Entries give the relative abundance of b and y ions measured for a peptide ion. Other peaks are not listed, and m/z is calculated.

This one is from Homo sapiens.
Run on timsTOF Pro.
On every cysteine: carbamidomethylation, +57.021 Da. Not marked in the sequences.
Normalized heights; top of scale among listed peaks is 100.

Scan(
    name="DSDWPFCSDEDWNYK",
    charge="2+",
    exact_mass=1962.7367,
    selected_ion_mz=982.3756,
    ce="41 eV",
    masses=[318.093, 424.219, 504.173, 601.225, 610.298, 725.325, 748.294, 854.368, 908.324, 1056.427, 1216.458, 1363.526, 1460.579],
    heights=[60, 59, 86, 43, 48, 37, 93, 24, 76, 65, 41, 41, 100],
    ann=["b3", "y3", "b4", "b5", "y4", "y5", "b6", "y6", "b7", "y8", "y9", "y10", "y11"]
)

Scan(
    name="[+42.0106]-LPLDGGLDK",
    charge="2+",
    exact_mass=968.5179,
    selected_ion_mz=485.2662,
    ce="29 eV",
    masses=[262.140, 375.224, 432.245, 481.266, 595.309, 708.393],
    heights=[100, 50, 54, 42, 58, 49],
    ann=["y2", "y3", "y4", "b4", "b6", "b7"]
)

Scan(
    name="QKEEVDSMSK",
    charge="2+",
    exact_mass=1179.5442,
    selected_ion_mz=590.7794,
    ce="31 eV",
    masses=[365.185, 386.203, 515.246, 567.244, 666.313, 729.341, 795.355, 924.398],
    heights=[88, 100, 63, 86, 90, 42, 32, 37],
    ann=["y3", "b3", "b4", "y5", "y6", "b6", "y7", "y8"]
)

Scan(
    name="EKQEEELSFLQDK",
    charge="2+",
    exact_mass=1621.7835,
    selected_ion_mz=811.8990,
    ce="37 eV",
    masses=[386.203, 390.198, 503.282, 515.246, 644.289, 650.351, 737.383, 773.331, 850.467, 886.415, 979.509, 1108.552, 1237.595],
    heights=[47, 41, 82, 75, 55, 48, 42, 55, 100, 55, 60, 37, 43],
    ann=["b3", "y3", "y4", "b4", "b5", "y5", "y6", "b6", "y7", "b7", "y8", "y9", "y10"]
)